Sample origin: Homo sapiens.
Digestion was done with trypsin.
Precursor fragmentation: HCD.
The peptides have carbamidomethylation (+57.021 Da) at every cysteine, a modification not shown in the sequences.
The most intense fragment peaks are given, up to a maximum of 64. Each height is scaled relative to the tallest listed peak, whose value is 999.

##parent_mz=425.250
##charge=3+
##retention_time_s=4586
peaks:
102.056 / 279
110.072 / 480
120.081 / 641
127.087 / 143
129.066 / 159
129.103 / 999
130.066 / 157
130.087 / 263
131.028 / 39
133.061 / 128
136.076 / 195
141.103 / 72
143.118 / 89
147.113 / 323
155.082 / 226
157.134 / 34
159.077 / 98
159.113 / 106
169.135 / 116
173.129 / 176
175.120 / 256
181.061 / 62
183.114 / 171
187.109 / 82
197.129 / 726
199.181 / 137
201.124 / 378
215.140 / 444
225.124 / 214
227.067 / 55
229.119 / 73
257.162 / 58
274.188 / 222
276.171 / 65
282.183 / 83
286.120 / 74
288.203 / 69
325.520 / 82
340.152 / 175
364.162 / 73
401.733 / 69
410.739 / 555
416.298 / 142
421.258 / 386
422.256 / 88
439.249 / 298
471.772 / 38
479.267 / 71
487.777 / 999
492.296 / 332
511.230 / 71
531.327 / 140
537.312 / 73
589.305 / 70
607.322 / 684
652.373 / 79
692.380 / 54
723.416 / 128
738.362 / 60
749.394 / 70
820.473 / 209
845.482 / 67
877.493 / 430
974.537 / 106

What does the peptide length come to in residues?
12 residues long.

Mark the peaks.
y(1) +K (147.11), y(5) (652.37), y(6) +A (723.42), y(7) +P (820.47), y(7)^2+ (410.74), y(8) +G (877.49), y(8)^2+ (439.25), y(9) +P (974.54), y(9)^2+ (487.78), y(9)^3+ (325.52), y(10)^2+ +V (537.31), b(2) +IS (201.12), y(1)-18 (129.10), y(1)-17 (130.09), y(7)-18^2+ (401.73), y(9)-17^2+ (479.27), b(2)-18 (183.11), b(3)-18 (282.18), a(2) (173.13), imm(Y) (136.08)

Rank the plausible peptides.
ISVPGPAVRYSK
Confidence: high